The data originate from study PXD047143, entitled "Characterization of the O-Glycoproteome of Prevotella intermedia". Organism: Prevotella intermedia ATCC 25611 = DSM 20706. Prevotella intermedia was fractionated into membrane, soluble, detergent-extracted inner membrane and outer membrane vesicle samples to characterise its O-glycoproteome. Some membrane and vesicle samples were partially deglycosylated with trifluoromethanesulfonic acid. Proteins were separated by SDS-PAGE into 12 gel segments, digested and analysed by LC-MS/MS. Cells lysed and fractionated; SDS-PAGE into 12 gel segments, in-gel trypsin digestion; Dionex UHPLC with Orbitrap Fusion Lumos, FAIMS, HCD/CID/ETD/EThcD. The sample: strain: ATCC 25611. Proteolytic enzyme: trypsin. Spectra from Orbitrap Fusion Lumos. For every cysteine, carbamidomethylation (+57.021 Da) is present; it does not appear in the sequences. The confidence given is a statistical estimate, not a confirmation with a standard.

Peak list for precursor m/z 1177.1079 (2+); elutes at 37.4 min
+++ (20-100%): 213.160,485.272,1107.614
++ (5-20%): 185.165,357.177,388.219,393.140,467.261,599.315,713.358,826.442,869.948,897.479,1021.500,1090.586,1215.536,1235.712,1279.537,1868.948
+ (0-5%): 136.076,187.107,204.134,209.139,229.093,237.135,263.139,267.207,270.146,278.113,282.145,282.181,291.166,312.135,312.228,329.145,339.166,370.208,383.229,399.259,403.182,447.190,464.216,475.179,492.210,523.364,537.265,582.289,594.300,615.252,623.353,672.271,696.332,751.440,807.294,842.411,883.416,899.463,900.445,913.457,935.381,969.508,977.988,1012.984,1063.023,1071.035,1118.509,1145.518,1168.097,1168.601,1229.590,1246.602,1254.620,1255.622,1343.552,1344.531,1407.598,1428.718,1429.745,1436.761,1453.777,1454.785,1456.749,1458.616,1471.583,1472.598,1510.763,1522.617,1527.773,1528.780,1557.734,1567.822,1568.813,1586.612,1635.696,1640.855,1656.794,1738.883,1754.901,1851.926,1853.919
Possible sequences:
#1 VLVSTDGNNW[Dioxidation]KPLAINNPPSGK (highly likely)
Modified residues: dioxidation on W10
Molecular formula: C103H165N29O34
Theoretical neutral mass: 2352.2074 Da
Mass error: -2.6 ppm
Explained intensity: 74%
Bond coverage: 17 of 21
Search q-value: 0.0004
Observed mass: 2352.201 Da
Annotated peaks: y2 = 204.134, y3 = 291.166, y4 = 388.219, y5 = 485.272, y6 = 599.315, y7 = 713.358, y8 = 826.442, y9 = 897.479, y11 = 1107.614, y12 = 1235.712, y13 = 1453.777, y14 = 1567.822, y16 = 1738.883, y16²⁺ = 869.948, y17 = 1853.919, y18²⁺ = 977.988, y19²⁺ = 1021.500, y20²⁺ = 1071.035, b2 = 213.160, b3 = 312.228, b4 = 399.259, b9 = 900.445, b10 = 1118.509, b11 = 1246.602, b13 = 1456.749, b14 = 1527.773, b15 = 1640.855, b16 = 1754.901, b17 = 1868.948, y2-NH3 = 187.107, y4-H2O = 370.208, y5-H2O = 467.261, y6-NH3 = 582.289, y7-NH3 = 696.332, y11-NH3 = 1090.586, y13-NH3 = 1436.761, y19-NH3²⁺ = 1012.984, b9-NH3 = 883.416, b11-NH3 = 1229.590, b14-NH3 = 1510.763, b17-NH3 = 1851.926, a2 = 185.165, p-H2O²⁺ = 1168.097, p-NH3²⁺ = 1168.601, int(NN) = 229.093, int(PPS) = 282.145, int(PLA) = 282.181, int(PPSG) = 339.166, int(VSTD) = 403.182, int(PLAINN) = 623.353, y13 iso1 = 1454.785, b14 iso1 = 1528.780, y14 iso1 = 1568.813